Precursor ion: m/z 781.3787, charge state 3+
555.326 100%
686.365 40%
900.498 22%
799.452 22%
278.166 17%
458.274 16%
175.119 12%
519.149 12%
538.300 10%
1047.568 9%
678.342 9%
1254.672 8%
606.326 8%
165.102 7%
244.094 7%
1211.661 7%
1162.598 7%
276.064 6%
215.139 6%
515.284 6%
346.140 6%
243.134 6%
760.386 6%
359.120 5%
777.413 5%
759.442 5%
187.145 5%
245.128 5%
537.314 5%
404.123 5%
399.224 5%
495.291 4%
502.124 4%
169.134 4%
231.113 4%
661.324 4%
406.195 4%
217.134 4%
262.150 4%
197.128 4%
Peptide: K[Carbamyl]TLEYVC[Carbamidomethyl]DQDFTLMPPVSR
Confidence: possible, 50%
Other candidates: [Carbamyl]-KTLEYVC[Carbamidomethyl]DQDFTLMPPVSR - possible, 40%
Source protein: C3/C5 convertase (DPMN_149684, A0A9D4J5J2)
Protein positions: 44-62
Marked peaks for the leading candidate:
y5: 555.33
y6: 686.37
y8: 900.50
y7: 799.45
y5^2: 278.17
y4: 458.27
y1: 175.12
int(C[Carbamidomethyl]DQD): 519.15
y5-NH3: 538.30
y9: 1047.57
b5: 678.34
int(DQ): 244.09
y10: 1162.60
int(C[Carbamidomethyl]D): 276.06
int(TL): 215.14
b4: 515.28
int(LE): 243.13
b6-NH3: 760.39
int(DQD): 359.12
b6: 777.41
int(TL-CO): 187.15
y2-NH3: 245.13
y5-H2O: 537.31
int(C[Carbamidomethyl]DQ): 404.12
int(PV-CO): 169.13
b5-NH3: 661.32
int(LEY): 406.20
y2: 262.15
int(PV): 197.13

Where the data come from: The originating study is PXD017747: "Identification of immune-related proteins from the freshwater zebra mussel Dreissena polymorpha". The sample originates from Dreissena polymorpha. The digest was prepared with trypsin. Spectra were acquired on Q Exactive HF.